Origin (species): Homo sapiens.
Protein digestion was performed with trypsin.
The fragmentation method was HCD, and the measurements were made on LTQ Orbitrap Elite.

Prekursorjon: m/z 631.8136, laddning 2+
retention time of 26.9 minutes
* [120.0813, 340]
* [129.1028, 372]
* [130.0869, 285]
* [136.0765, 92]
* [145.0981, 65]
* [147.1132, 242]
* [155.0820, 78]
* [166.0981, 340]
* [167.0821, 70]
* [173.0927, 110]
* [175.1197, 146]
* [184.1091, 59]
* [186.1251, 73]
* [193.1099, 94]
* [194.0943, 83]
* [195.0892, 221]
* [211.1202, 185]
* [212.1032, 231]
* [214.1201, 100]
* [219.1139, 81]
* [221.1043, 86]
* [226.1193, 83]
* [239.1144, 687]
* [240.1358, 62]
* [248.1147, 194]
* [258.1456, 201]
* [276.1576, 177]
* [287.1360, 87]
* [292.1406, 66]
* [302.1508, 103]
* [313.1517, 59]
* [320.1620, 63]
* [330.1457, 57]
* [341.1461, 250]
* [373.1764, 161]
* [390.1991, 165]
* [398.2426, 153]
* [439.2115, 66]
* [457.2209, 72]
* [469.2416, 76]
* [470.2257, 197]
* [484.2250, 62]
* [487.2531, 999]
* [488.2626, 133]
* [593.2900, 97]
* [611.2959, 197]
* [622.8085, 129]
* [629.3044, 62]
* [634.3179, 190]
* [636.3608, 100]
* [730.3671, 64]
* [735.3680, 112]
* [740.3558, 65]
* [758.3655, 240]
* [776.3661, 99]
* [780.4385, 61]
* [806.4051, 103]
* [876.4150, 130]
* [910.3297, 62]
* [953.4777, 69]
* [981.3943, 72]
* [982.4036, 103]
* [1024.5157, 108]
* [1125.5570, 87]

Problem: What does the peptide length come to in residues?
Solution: The peptide has 11 residues.

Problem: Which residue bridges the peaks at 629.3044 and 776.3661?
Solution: The two peaks differ by 147.0617; this matches phenylalanine (F), residue mass 147.0684.

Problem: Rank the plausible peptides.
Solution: HTAFATFPNEK, confident, 99%

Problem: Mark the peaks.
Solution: 147.11 -> y_1 +K, 276.16 -> y_2 +E, 390.20 -> y_3 +N, 487.25 -> y_4 +P, 634.32 -> y_5 +F, 735.37 -> y_6 +T, 806.41 -> y_7 +A, 953.48 -> y_8 +F, 1024.52 -> y_9 +A, 1125.56 -> y_10 +T, 239.11 -> b_2 +HT, 457.22 -> b_4 +AF, 629.30 -> b_6 +AT, 776.37 -> b_7 +F, 129.10 -> y_1-H2O, 130.09 -> y_1-NH3, 258.15 -> y_2-H2O, 373.18 -> y_3-NH3, 469.24 -> y_4-H2O, 470.23 -> y_4-NH3, 221.10 -> b_2-H2O, 292.14 -> b_3-H2O, 439.21 -> b_4-H2O, 611.30 -> b_6-H2O, 758.37 -> b_7-H2O, 211.12 -> a_2, 622.81 -> p-H2O^2+, 145.10 -> internal TA-CO, 155.08 -> internal TA-H2O, 173.09 -> internal TA, 184.11 -> internal PN-CO, 212.10 -> internal PN, 219.11 -> internal AF, 302.15 -> internal TAF-H2O, 320.16 -> internal TAF, 341.15 -> internal PNE, 120.08 -> immonium F

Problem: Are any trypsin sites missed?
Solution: It has none.

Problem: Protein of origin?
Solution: RNA-binding region-containing protein 3 (RNPC3, Q96LT9), residues 66 to 76.

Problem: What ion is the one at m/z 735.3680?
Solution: The identity of the m/z 735.3680 peak is y_6: the last 6 residues (TFPNEK), charge 1+.